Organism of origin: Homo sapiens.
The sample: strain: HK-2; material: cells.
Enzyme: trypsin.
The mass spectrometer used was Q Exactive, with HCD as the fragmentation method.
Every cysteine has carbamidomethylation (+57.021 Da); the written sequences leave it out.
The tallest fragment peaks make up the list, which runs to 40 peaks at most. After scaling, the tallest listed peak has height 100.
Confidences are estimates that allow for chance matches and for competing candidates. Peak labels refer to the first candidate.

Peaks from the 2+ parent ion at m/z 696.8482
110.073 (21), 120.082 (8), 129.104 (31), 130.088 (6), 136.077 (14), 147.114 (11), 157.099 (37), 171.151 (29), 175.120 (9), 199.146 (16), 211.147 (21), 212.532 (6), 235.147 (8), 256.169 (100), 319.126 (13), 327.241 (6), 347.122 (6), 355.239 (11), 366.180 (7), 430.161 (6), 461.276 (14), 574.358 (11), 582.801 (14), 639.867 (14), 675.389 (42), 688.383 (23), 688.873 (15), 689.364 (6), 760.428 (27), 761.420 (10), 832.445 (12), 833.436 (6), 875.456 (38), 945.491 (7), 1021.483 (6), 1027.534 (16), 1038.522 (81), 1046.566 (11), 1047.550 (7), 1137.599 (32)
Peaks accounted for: nothing assigned
Rank 1: no peptide assigned